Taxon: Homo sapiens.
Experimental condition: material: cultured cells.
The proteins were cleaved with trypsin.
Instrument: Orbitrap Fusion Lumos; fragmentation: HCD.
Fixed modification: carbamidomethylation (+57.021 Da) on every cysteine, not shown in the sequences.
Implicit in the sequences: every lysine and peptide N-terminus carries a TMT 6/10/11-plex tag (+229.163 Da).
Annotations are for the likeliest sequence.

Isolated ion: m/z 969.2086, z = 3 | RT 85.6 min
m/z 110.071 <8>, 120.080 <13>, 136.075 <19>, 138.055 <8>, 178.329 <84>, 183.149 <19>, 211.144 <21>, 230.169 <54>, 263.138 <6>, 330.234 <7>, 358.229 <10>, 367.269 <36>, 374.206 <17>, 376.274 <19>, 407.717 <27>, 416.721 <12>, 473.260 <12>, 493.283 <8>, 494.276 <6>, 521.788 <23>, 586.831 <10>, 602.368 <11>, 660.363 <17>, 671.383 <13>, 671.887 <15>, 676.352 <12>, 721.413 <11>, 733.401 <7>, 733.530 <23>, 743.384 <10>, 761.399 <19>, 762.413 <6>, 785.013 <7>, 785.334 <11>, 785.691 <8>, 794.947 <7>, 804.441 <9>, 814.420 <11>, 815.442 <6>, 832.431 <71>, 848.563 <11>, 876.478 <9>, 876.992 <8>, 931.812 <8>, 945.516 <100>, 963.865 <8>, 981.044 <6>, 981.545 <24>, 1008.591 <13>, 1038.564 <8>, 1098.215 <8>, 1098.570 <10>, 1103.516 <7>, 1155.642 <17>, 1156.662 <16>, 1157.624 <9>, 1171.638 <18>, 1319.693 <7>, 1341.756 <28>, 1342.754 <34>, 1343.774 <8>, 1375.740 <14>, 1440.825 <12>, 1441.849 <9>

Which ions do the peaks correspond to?
376.274 [y1]; 733.530 [y2]; 367.269 [y2 2+]; 848.563 [y3]; 1008.591 [y4]; 1171.638 [y5]; 1341.756 [y7]; 671.383 [y7 2+]; 1440.825 [y8]; 981.044 [y12 2+]; 358.229 [b1]; 761.399 [b6]; 832.431 [b7]; 945.516 [b8]; 1155.642 [b10]; 743.384 [b6-H2O]; 814.420 [b7-H2O]; 330.234 [a1]; 733.401 [a6]; 804.441 [a7]; 183.149 [int LP-CO]; 211.144 [int LP]; 374.206 [int PLY]; 120.080 [immonium F]; 136.075 [immonium Y]; 230.169 [whole tag]; 671.887 [y7 2+ isotope]; 1342.754 [y7 isotope]

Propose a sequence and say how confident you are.
QSGGTTALPLYFVGLYCDKK 99%

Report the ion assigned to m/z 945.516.
Peak at m/z 945.516, assigned b8: the first 8 residues (QSGGTTAL), charge 1+.

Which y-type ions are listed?
y1, y2, y3, y4, y5, y7, y8 and y12.